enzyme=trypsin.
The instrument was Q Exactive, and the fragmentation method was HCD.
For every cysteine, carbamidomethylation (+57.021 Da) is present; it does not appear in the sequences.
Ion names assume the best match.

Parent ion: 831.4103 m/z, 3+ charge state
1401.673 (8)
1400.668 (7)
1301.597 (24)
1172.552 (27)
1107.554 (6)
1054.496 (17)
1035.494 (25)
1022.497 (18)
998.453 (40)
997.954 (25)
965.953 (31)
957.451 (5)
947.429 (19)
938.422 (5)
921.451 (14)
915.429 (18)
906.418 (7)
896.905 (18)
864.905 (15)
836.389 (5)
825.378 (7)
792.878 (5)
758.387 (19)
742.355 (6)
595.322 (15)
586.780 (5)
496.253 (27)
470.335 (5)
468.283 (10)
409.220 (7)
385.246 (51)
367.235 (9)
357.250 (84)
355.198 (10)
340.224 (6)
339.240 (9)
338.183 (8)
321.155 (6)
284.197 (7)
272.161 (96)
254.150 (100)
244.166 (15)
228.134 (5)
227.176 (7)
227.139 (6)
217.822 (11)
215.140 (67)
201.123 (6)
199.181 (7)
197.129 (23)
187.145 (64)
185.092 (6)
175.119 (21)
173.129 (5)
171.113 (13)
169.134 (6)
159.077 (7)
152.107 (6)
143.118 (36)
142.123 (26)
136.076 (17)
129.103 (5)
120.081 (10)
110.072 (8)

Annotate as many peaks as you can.
175.119 y1 +R; 338.183 y2 +Y; 409.220 y3 +A; 496.253 y4 +S; 595.322 y5 +V; 758.387 y6 +Y; 921.451 y7 +Y; 1035.494 y8 +N; 1172.552 y9 +H; 586.780 y9^2+; 1301.597 y10 +E; 1400.668 y11 +V; 896.905 y15^2+; 947.429 y16^2+ +T; 997.954 y17^2+ +T; 1054.496 y18^2+ +I; 215.140 b2 +IT; 272.161 b3 +G; 385.246 b4 +I; 321.155 y2-NH3; 864.905 y15-CH4SO^2+; 915.429 y16-CH4SO^2+; 938.422 y16-H2O^2+; 965.953 y17-CH4SO^2+; 1022.497 y18-CH4SO^2+; 197.129 b2-H2O; 254.150 b3-H2O; 367.235 b4-H2O; 187.145 a2; 244.166 a3; 357.250 a4; 143.118 int GI-CO; 159.077 int TG; 171.113 int GI; 199.181 int II-CO; 227.176 int II; 284.197 int GII; 110.072 H immonium; 136.076 Y immonium; 998.453 y17^2+ isotope; 1401.673 y11 isotope

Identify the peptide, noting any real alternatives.
ITGIITTGSTM[Oxidation]VEHNYYVSAYR
Est. probability: 99%

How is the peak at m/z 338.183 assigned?
Peak at m/z 338.183, assigned y2: the last 2 residues (YR), charge 1+.

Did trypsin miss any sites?
Zero.

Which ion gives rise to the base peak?
The peak at m/z 254.150 is assigned to b3-H2O, which represents the first 3 residues (ITG), charge 1+ after loss of water.